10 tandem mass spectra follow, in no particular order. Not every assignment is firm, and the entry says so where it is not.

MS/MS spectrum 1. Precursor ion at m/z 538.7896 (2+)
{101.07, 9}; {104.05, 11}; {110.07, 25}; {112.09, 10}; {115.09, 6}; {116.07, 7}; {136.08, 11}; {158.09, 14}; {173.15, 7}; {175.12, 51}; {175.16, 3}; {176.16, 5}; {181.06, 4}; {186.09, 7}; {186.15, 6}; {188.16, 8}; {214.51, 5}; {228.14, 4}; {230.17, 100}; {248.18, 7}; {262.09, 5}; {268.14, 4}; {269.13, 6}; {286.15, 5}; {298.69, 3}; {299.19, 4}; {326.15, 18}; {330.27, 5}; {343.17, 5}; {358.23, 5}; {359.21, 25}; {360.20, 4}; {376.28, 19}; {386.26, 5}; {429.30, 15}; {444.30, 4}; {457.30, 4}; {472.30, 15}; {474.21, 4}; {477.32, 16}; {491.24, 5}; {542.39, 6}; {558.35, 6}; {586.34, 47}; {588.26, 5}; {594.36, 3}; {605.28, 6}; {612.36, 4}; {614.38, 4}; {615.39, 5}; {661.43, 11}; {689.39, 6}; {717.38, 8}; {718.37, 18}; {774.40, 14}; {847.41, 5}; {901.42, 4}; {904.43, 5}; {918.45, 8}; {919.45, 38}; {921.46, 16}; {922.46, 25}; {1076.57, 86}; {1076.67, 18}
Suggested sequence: [TMT6plex]-ELNMGQR (0.90)
Source protein: Medium-chain specific acyl-CoA dehydrogenase, mitochondrial (ACADM, P11310)
Residues: 237-243
Species: Homo sapiens
Observed mass: 1075.565 Da
Assignments:
175.12 → y1+ +R
360.20 → y3+ +GQ
491.24 → y4+ +M
605.28 → y5+ +N
718.37 → y6+ +L
359.21 → b1+ +[TMT6plex]-E
472.30 → b2+ +L
586.34 → b3+ +N
717.38 → b4+ +M
774.40 → b5+ +G
158.09 → y1-NH3+
286.15 → y2-NH3+
343.17 → y3-NH3+
474.21 → y4-NH3+
588.26 → y5-NH3+
444.30 → a2+
558.35 → a3+
689.39 → a4+
1076.57 → prec+
101.07 → imm(Q)
104.05 → imm(M)
112.09 → imm(R-NH3)
230.17 → cleaved tag

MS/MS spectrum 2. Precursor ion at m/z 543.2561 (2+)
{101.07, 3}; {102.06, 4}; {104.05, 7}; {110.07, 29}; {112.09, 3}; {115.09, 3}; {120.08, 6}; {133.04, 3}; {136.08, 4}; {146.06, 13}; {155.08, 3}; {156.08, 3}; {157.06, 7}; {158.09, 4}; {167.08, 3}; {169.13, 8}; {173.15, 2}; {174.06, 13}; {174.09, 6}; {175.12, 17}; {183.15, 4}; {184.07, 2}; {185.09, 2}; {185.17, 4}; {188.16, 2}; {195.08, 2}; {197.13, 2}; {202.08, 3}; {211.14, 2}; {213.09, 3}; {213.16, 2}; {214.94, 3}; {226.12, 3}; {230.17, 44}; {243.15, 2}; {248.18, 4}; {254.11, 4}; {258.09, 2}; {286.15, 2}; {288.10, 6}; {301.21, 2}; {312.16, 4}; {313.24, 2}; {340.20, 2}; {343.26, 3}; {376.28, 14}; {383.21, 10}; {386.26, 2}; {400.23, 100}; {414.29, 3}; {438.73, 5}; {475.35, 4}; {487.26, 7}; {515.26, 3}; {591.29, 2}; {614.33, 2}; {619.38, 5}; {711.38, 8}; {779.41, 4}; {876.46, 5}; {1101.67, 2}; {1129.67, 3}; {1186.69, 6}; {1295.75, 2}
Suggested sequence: [Acetyl]-MNSPVDPGAR (0.90)
Source protein: Rap guanine nucleotide exchange factor 6 (RAPGEF6, Q8TEU7)
Residues: 1-10
Species: Homo sapiens
Observed mass: 1084.498 Da
Assignments:
175.12 → y1+ +R
400.23 → y4+ +PGA
515.26 → y5+ +D
614.33 → y6+ +V
711.38 → y7+ +P
174.06 → b1+ +[Acetyl]-M
288.10 → b2+ +N
158.09 → y1-NH3+
286.15 → y3-NH3+
383.21 → y4-NH3+
146.06 → a1+
155.08 → int(PG)
167.08 → int(SP-H2O)
169.13 → int(PV-CO)
174.09 → int(NS-CO)
184.07 → int(NS-H2O)
185.09 → int(SP)
197.13 → int(PV)
202.08 → int(NS)
213.09 → int(DP)
226.12 → int(PGA)
312.16 → int(PVD)
104.05 → imm(M)
112.09 → imm(R-NH3)

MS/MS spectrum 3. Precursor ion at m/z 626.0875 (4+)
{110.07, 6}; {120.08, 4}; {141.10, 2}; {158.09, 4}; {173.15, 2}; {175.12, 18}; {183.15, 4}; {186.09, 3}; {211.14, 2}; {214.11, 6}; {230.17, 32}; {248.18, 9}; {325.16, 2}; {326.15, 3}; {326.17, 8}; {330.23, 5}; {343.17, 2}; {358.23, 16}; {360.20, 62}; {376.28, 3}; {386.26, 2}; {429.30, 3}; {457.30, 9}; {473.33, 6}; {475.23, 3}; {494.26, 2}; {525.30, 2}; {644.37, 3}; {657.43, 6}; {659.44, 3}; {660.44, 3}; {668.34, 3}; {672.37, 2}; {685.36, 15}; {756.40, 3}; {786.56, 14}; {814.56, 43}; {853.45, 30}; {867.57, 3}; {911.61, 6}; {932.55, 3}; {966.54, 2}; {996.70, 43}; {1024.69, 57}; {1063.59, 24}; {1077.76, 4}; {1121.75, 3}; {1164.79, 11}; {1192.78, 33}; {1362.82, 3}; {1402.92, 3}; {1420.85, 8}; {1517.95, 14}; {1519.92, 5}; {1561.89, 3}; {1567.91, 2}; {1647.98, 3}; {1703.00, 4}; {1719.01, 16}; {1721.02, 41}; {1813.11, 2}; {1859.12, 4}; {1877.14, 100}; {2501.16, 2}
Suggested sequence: unassigned
Observed mass: 2500.321 Da

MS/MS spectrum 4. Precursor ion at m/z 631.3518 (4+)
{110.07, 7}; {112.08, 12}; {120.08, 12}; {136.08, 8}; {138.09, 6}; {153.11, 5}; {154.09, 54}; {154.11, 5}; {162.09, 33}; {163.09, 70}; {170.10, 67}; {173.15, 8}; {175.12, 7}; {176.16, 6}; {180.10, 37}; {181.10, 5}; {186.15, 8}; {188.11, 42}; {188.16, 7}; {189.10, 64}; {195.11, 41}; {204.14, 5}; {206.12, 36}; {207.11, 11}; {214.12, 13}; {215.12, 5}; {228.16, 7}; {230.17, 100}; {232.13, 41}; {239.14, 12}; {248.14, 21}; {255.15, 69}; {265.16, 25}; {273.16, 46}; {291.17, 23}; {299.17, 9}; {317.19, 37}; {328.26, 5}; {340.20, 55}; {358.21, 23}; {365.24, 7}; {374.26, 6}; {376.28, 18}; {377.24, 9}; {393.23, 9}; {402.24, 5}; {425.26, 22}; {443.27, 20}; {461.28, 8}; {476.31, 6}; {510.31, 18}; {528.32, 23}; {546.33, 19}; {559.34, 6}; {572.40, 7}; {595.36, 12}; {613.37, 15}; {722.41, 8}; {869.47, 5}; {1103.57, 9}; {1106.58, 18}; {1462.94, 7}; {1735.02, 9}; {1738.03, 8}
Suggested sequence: unknown
Observed mass: 2521.378 Da

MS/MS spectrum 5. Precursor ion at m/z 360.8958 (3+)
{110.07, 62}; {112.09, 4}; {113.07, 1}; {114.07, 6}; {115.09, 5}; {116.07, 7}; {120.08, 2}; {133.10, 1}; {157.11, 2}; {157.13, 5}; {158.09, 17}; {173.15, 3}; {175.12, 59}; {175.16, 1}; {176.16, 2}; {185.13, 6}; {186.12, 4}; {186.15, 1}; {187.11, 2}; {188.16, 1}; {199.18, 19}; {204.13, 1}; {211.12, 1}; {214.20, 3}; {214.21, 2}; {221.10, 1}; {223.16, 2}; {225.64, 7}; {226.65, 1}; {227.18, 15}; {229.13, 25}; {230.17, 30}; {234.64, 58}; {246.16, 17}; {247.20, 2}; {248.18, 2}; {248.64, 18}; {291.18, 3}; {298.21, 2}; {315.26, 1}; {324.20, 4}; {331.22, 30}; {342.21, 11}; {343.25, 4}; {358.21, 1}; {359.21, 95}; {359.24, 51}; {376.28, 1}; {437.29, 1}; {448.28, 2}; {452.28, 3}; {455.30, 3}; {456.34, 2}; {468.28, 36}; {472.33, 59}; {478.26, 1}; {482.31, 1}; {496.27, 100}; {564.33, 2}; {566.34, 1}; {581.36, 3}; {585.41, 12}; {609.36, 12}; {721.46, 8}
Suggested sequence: [TMT6plex]-EHLLLAR (0.90)
Source protein: Elongation factor Tu, mitochondrial (TUFM, P49411)
Residues: 166-172
Species: Homo sapiens
Observed mass: 1079.666 Da
Assignments:
175.12 → y1+ +R
246.16 → y2+ +A
359.24 → y3+ +L
472.33 → y4+ +L
585.41 → y5+ +L
359.21 → b1+ +[TMT6plex]-E
496.27 → b2+ +H
248.64 → b2++
609.36 → b3+ +L
157.11 → y1-H2O+
158.09 → y1-NH3+
229.13 → y2-NH3+
342.21 → y3-NH3+
455.30 → y4-NH3+
478.26 → b2-H2O+
331.22 → a1+
468.28 → a2+
581.36 → a3+
157.13 → int(LA-CO)
185.13 → int(LA)
199.18 → int(LL-CO)
227.18 → int(LL)
298.21 → int(LLA)
110.07 → imm(H)
112.09 → imm(R-NH3)
230.17 → cleaved tag

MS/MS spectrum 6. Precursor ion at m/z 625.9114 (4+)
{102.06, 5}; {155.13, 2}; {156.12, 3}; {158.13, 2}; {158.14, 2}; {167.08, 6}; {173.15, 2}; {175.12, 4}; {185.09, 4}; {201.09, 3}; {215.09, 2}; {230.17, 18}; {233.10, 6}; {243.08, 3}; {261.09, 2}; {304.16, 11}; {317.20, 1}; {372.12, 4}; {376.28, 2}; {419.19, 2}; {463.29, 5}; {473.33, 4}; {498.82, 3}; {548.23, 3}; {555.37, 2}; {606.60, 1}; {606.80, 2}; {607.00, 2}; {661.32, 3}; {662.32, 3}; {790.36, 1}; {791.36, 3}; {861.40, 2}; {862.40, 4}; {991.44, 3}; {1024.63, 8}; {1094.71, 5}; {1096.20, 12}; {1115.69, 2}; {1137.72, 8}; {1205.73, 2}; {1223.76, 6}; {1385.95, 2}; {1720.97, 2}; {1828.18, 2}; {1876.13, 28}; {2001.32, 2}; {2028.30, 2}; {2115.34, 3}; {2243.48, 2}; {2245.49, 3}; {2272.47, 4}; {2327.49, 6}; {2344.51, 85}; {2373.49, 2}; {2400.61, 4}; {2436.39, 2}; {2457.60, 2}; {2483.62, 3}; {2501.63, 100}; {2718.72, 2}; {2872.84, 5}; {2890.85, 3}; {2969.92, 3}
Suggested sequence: none found
Observed mass: 2499.616 Da

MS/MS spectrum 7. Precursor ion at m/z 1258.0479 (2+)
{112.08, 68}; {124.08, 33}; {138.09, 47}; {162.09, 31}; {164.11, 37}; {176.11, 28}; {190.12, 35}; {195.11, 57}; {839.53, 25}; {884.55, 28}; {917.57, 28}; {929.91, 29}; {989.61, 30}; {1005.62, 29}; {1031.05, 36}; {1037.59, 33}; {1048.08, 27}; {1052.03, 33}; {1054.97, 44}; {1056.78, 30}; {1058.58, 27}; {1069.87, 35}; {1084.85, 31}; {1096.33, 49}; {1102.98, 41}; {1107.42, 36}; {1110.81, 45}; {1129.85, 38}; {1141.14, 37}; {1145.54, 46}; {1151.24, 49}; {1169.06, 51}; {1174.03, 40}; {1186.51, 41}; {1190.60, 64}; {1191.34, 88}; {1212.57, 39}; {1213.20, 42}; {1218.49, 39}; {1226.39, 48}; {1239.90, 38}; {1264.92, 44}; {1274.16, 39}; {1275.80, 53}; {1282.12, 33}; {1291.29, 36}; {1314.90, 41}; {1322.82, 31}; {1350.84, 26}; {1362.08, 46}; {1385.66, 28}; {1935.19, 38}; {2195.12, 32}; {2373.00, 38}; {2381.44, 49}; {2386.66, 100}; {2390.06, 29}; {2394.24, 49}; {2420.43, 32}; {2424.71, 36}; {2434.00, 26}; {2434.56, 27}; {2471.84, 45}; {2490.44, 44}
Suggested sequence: [Acetyl]-M[Oxidation]M[Oxidation]YAPVEFSEAEFSRAEYQR (0.60) or anything else (0.40)
Observed mass: 2514.081 Da
Assignments:
1385.66 → y11+

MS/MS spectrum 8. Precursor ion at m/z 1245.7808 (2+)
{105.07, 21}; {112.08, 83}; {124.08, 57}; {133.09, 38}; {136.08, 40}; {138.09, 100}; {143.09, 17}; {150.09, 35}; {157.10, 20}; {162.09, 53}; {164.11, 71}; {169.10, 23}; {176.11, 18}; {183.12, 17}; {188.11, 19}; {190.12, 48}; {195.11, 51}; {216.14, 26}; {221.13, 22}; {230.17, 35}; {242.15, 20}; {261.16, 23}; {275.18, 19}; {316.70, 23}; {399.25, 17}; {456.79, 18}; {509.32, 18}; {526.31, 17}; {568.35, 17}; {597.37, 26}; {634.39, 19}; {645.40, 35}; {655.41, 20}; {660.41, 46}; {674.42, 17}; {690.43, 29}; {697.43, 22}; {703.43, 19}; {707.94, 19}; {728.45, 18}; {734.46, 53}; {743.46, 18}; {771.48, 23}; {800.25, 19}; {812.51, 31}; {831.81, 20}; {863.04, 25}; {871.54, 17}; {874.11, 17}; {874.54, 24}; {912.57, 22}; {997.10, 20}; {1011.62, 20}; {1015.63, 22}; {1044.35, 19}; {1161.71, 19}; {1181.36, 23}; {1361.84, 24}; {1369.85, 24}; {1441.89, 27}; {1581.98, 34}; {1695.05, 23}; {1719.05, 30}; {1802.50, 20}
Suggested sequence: unassigned
Observed mass: 2489.547 Da

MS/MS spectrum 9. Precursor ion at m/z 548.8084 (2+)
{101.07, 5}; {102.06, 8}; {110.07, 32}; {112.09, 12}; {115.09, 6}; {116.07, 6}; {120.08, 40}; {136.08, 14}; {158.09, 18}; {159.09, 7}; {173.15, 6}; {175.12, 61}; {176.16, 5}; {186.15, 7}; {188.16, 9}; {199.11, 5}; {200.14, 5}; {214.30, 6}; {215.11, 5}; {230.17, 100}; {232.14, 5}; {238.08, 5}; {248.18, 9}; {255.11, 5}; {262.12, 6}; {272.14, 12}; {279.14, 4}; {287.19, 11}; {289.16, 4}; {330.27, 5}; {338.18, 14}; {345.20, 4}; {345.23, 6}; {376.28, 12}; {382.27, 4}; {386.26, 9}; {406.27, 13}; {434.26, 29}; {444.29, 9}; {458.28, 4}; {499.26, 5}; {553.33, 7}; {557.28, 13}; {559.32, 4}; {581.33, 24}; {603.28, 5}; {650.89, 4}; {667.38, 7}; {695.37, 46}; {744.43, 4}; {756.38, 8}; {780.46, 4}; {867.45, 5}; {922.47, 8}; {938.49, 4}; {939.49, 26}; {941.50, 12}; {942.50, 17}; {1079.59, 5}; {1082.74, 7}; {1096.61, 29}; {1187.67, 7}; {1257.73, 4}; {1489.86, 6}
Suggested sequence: [TMT6plex]-GFFNLNR (0.80) or anything else (0.20)
Observed mass: 1095.602 Da
Assignments:
175.12 → y1+ +R
289.16 → y2+ +N
287.19 → b1+ +[TMT6plex]-G
434.26 → b2+ +F
581.33 → b3+ +F
695.37 → b4+ +N
158.09 → y1-NH3+
272.14 → y2-NH3+
499.26 → y4-NH3+
406.27 → a2+
553.33 → a3+
667.38 → a4+
1096.61 → prec+
112.09 → imm(R-NH3)
120.08 → imm(F)
230.17 → cleaved tag

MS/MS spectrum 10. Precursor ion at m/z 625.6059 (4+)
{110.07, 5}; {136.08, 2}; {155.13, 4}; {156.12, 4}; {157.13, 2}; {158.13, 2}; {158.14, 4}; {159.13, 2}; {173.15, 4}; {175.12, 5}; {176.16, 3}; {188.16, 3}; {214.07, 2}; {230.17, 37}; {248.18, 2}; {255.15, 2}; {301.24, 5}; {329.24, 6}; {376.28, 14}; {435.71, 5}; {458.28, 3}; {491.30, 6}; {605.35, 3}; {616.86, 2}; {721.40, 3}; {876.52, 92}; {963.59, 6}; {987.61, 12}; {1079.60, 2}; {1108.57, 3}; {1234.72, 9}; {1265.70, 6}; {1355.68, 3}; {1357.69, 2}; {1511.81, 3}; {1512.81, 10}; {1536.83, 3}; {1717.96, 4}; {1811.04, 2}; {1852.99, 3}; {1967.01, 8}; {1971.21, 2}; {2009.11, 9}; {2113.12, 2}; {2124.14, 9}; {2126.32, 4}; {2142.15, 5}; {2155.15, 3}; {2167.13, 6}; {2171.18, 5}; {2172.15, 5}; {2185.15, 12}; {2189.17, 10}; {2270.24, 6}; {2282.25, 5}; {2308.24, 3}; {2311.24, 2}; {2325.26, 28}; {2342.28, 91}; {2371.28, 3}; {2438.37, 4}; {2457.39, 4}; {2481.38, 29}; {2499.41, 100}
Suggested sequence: unidentified
Observed mass: 2498.394 Da

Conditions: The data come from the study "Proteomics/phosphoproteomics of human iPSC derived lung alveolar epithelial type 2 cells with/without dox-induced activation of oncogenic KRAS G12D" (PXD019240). Organism of origin: Homo sapiens. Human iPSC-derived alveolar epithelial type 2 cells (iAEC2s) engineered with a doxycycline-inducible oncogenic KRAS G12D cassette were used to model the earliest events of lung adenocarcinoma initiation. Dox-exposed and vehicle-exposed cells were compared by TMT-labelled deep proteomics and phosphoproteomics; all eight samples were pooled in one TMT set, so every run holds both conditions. Enzyme: trypsin. Data acquired on Q Exactive HF-X. The peak lists were processed by MaxQuant, which moves fragments of known charge to their 1+ m/z.